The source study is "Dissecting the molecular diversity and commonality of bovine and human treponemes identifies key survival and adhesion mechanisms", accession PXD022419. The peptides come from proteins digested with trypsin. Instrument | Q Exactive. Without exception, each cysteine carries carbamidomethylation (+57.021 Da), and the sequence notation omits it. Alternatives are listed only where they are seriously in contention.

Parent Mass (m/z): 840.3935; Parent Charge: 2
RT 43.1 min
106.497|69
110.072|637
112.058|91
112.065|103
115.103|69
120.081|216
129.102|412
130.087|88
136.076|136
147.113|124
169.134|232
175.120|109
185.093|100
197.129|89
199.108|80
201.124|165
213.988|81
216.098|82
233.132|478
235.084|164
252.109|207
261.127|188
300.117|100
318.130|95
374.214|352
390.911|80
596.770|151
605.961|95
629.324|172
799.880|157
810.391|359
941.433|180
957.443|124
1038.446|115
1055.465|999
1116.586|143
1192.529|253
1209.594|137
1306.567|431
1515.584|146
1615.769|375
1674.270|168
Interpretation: M[Oxidation]IINHNMSAMFAQR, 0.99
PTMs: oxidation on M1
Molecular formula: C70H114N22O20S3
Monoisotopic mass: 1678.7742 Da
Mass error: -1.0 ppm
Backbone bonds with an ion: 9 of 13
Measured neutral mass: 1678.772 Da
Fragment assignments: imm(H) at 110.07; imm(F) at 120.08; y1+ at 175.12; b2-CH4SO+ at 197.13; a2+ at 233.13; int(NH) at 252.11; b2+ at 261.13; b3+ at 374.21; y10++ at 596.77; y7+ at 810.39; y8+ at 941.43; b8+ at 957.44; y9-NH3+ at 1038.45; y9+ at 1055.47; y10+ at 1192.53; b11+ at 1306.57